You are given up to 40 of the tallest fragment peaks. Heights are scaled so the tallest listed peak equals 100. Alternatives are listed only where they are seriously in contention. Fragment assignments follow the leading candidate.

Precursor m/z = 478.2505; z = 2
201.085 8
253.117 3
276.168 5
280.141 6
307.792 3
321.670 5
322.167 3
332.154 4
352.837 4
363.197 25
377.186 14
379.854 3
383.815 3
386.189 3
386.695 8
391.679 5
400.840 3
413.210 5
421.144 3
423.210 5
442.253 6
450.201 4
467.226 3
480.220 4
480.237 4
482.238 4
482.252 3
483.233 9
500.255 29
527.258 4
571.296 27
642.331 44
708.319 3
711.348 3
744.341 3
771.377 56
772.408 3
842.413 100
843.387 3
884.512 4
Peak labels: 276.168 y2 | 363.197 y3 | 500.255 y4 | 571.296 y5 | 642.331 y6 | 321.670 y6 2+ | 771.377 y7 | 386.189 y7 2+ | 842.413 y8 | 482.252 y4-H2O | 483.233 y4-NH3 | 377.186 y7-H2O 2+ | 280.141 int. AAH
ID: IAEAAHSTR
Estimated probability: 99%
Chemical formula: C39H66N14O14 | Calculated mass: 954.4883 Da | Share of listed intensity explained: 75% | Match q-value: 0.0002 | Observed mass: 954.486 Da | Residues the ladder does not order: T8-R9

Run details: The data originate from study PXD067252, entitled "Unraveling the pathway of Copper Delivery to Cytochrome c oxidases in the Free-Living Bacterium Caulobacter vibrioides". The sample material stems from Caulobacter vibrioides NA1000. Sample details: strain: NA1000; material: whole cells. enzyme=trypsin. Instrument used: timsTOF Pro.